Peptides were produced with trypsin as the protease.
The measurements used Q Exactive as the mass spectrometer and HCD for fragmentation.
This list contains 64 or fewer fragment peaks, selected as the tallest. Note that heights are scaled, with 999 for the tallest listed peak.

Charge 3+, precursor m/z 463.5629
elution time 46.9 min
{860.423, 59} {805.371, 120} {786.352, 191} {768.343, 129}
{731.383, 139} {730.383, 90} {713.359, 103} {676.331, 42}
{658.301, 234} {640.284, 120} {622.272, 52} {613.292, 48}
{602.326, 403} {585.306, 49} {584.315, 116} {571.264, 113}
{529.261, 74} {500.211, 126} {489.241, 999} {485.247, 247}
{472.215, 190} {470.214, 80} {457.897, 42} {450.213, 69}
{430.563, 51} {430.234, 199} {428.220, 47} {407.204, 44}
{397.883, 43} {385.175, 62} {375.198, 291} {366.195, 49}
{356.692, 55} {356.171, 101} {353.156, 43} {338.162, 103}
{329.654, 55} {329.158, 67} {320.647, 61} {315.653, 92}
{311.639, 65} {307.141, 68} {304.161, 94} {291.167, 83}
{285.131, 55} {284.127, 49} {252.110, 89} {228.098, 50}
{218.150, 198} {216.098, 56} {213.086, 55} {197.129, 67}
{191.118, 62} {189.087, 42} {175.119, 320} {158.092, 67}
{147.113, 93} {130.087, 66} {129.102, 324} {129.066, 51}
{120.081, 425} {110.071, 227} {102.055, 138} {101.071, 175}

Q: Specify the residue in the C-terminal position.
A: K (lysine).

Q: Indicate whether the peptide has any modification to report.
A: None to report.

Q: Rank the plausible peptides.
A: {"KGDEVEFVGHGSK": "high"}

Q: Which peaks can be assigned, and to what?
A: imm. E (102.06) | imm. H (110.07) | imm. F (120.08) | y1-H2O (129.10) | y1-NH3 (130.09) | y1 (147.11) | internal GHG (252.11) | b3-NH3 (284.13) | y3 (291.17) | b6-H2O++ (320.65) | b6++ (329.65) | y7++ (366.20) | y4 (428.22) | y5 (485.25) | b5 (529.26) | y6 (584.32) | b6 (658.30) | y7 (731.38) | b7 (805.37) | y8 (860.42)
Apparently also in the isolation window: AFHNTSQINAER, 3+, precursor 463.23. Ions: y1 (175.12) | y2 (304.16) | b3 (356.17) | y3 (375.20) | b4 (470.21) | y4 (489.24) | b5 (571.26) | y5 (602.33) | y6 (730.38) | b7 (786.35)